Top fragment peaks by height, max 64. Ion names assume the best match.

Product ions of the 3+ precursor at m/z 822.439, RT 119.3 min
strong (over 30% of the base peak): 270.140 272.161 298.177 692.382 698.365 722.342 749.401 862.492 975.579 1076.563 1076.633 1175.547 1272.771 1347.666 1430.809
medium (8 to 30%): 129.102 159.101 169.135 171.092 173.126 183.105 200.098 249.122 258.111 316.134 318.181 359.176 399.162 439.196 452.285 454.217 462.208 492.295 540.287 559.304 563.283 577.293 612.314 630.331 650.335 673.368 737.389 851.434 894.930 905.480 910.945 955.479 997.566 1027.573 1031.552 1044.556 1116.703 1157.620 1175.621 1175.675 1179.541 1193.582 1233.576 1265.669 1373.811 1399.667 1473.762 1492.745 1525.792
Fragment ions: 492.30 [y4], 692.38 [y6 +EA], 749.40 [y7 +G], 862.49 [y8 +I], 975.58 [y9 +L], 1076.63 [y10 +T], 1175.68 [y11 +V], 1373.81 [y13 +TP], 1430.81 [y14 +G], 359.18 [b3 +WTA], 559.30 [b5 +IS], 630.33 [b6 +A], 1193.58 [b11], 612.31 [b6-H2O], 258.11 [int GEA], 272.16 [int AIS], 298.18 [int TPV]
Potential peptides:
1. WTAISALEYGTPVTLIGEAVFAR, probability 0.90
Modified residues: none | Theoretical neutral mass: 2464.3002 Da | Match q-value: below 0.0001

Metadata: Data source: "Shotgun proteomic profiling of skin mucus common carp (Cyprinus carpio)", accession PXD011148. The sample comes from Cyprinus carpio. The protease here was trypsin. Instrument used: TripleTOF 5600.